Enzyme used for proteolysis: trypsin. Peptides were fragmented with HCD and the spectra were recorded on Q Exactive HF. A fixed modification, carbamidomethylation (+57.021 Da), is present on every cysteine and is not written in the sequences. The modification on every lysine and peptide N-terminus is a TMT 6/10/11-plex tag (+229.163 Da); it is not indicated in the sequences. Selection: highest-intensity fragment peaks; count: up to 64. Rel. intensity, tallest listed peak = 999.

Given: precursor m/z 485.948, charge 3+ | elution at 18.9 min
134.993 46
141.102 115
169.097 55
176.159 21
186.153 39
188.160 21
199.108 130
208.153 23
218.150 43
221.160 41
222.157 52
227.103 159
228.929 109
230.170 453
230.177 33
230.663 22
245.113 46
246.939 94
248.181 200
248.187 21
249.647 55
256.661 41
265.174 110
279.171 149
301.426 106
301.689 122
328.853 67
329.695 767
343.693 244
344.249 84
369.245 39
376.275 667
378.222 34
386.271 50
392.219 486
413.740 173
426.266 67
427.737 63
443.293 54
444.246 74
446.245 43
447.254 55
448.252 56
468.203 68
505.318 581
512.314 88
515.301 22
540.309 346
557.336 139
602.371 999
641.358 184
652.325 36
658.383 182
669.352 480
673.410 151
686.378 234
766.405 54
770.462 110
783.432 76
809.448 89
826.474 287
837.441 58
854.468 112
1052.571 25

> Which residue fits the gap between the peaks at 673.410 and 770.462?
The observed gap, 97.052, agrees with the residue mass of proline (P), 97.053.

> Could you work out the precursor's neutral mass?
1454.822 Da; that is (m/z − 1.00728) times 3.

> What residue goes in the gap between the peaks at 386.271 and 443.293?
The spacing of 57.022 matches glycine (G), whose residue mass is 57.021.

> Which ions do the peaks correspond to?
602.371 y3, 376.275 y1, 505.318 y2, 392.219 b5 2+, 669.352 b4-NH3, 230.170 whole tag, 540.309 b3-NH3, 826.474 a6, 343.693 b4 2+, 686.378 b4, 658.383 a4, 227.103 internal EP, 673.410 y4, 279.171 b3 2+, 557.336 b3, 199.108 internal EP-CO, 301.689 y3 2+, 141.102 internal PA-CO, 854.468 b6, 770.462 y5, 783.432 b5, 426.266 b2-NH3, 427.737 b6 2+, 837.441 b6-NH3, 169.097 internal PA, 766.405 b5-NH3, 443.293 b2, 386.271 b1

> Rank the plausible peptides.
  RGNEPAPEK (almost certain, 99%)

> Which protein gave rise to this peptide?
Stromal membrane-associated protein 2 (Smap2, Q7TN29), residues 143 to 151.

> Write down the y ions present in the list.
y1, y2, y3, y4 and y5.